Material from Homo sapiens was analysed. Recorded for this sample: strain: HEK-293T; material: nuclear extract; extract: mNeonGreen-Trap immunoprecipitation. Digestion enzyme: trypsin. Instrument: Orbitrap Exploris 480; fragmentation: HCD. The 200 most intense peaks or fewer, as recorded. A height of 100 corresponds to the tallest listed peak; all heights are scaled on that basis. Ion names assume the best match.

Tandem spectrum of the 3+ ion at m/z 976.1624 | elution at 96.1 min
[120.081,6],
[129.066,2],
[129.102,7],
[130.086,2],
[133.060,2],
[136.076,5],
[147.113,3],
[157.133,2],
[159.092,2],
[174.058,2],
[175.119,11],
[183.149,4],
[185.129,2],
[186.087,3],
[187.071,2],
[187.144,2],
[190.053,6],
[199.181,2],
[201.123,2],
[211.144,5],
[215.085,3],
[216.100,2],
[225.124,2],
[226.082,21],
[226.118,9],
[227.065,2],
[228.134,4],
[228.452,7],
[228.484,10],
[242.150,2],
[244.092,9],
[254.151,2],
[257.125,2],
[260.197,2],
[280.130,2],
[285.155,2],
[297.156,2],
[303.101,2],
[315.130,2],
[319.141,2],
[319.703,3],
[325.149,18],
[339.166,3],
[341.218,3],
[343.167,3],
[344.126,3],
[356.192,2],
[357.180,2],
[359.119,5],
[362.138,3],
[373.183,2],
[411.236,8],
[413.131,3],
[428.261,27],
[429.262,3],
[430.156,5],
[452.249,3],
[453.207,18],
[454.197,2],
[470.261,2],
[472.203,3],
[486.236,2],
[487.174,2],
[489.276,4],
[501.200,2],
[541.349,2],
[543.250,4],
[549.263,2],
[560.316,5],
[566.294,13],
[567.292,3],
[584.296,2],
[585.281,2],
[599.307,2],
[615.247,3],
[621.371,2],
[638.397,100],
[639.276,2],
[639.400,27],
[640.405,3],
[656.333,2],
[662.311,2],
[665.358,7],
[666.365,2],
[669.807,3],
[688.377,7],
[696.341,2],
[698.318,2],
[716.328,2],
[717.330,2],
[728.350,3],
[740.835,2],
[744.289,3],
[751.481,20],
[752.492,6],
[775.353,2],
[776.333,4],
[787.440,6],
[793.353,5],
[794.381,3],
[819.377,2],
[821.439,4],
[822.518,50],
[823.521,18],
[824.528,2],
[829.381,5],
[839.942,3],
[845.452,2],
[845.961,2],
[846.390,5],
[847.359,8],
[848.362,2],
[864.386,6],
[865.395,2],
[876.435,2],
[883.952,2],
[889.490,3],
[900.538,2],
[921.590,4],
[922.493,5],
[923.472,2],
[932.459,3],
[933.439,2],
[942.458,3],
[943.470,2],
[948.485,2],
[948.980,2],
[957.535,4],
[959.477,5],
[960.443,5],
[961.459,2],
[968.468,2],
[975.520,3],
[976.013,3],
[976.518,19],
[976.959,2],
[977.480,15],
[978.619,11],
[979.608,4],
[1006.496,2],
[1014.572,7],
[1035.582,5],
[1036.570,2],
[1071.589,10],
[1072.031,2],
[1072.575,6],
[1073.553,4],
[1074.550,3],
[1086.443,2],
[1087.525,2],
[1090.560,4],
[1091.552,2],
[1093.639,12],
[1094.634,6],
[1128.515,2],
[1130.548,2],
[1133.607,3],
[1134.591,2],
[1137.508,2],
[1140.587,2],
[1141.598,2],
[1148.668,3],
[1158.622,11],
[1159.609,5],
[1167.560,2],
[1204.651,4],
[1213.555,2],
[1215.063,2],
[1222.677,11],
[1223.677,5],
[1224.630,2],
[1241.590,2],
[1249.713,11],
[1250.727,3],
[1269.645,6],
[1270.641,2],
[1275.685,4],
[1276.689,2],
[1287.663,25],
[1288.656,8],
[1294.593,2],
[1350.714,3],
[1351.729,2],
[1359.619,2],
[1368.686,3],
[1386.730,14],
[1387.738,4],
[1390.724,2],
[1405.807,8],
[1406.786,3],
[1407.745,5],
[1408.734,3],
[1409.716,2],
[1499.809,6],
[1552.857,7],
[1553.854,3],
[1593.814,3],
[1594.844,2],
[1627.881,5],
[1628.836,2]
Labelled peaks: y1 (175.119), y4 (428.261), y5 (541.349), y6 (638.397), y6++ (319.703), y7 (751.481), y8 (822.518), y9 (921.590), y10 (978.619), y11 (1093.639), y12 (1222.677), y14 (1407.745), y16 (1593.814), b3 (362.138), b7 (793.353), b8 (864.386), b10 (1090.560), y4-NH3 (411.236), y6-NH3 (621.371), y14-NH3 (1390.724), b2-H2O (215.085), b3-H2O (344.126), b7-NH3 (776.333), b8-H2O (846.390), b8-NH3 (847.359), b9-NH3 (960.443), AG internal (129.066), LA-CO internal (157.133), IP-CO internal (183.149), LA internal (185.129), GQ internal (186.087), DA internal (187.071), IP internal (211.144), DQ-CO internal (216.100), NL internal (228.134), DQ internal (244.092), PGV internal (254.151), AGQ internal (257.125), GNL internal (285.155), QDA internal (315.130), FGN internal (319.141), GVAI internal (341.218), GNLA internal (356.192), DQD internal (359.119), DQDA internal (430.156), LIDQ internal (470.261), IDQD internal (472.203), immonium F (120.081), y4 13C (429.262), y6 13C (639.400), y6 13C2 (640.405), y8 13C (823.521), y8 13C2 (824.528), b8-NH3 13C (848.362), b8 13C (865.395), y11 13C (1094.634), y12 13C (1223.677)
Best candidate: MTEFGNLALIDQDAGQEDGVAIPLPGVR
Match confidence: confident, 99%
Close rivals: none
Mods: none | Chemical formula: C127H204N34O43S | Precursor mass error: +3.8 ppm | Matched intensity: 44% | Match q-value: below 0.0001 | From protein: Periodic tryptophan protein 2 homolog (PWP2, Q15269) | Position in protein: 663-690 | Precursor neutral mass: 2925.465 Da | Residues the ladder does not order: M1-E3, F4-L7, D11-Q12, D13-A14, G15-Q16, P25-V27